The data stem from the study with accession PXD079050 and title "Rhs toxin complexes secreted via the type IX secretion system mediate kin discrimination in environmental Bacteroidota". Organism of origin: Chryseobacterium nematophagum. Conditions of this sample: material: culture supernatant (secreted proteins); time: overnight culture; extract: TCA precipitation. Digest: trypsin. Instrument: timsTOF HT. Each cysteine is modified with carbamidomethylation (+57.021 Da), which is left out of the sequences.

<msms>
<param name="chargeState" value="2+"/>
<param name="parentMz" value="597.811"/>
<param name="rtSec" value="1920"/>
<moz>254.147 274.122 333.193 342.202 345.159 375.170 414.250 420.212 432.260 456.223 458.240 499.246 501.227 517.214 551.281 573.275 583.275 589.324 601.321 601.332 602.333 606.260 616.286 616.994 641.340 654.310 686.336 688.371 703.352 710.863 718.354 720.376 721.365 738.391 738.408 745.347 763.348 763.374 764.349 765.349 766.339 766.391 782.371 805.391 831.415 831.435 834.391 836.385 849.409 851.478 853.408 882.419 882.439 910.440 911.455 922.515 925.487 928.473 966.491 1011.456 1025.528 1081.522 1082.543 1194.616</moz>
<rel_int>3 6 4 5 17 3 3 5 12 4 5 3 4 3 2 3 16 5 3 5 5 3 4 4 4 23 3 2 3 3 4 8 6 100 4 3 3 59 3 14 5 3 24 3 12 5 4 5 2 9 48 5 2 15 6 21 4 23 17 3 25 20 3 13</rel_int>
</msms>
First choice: IDIAQAYGDTK
Chance of being right: 0.99
PTMs: none | Cleavages seen: 7 of 10 | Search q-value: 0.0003 | Order taken from the database: G8-K11
Interpreted peaks: [(342.20, "b(3)"), (420.21, "y(4)"), (583.28, "y(5)"), (654.31, "y(6)"), (765.35, "y(7)-NH3"), (782.37, "y(7)"), (836.39, "y(8)-NH3"), (853.41, "y(8)"), (966.49, "y(9)"), (1081.52, "y(10)")]